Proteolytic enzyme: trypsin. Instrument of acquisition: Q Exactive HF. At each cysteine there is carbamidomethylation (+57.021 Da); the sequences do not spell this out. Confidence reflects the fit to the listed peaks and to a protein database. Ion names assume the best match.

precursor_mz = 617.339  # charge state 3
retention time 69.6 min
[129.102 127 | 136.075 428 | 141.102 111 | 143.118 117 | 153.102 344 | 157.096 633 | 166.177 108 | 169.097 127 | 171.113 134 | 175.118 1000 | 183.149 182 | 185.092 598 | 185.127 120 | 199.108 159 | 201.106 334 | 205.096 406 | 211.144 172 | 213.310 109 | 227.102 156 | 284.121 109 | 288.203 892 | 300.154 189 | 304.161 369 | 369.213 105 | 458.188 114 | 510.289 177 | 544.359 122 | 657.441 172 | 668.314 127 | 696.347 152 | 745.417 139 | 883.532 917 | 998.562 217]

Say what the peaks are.
175.12: y1 +R, 544.36: y4 +LQK, 657.44: y5 +L, 883.53: y7 +PE, 998.56: y8 +D, 185.09: b2 +SP, 458.19: b5 +ADS, 157.10: a2, 141.10: int(PA-CO), 169.10: int(PA), 183.15: int(PL-CO), 185.13: int(LA), 199.11: int(PE-CO), 211.14: int(PL), 227.10: int(PE), 300.15: int(ALD), 369.21: int(SPLA), 510.29: int(PLALD)

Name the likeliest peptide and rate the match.
SPADSPLALDPELLQKR, near certain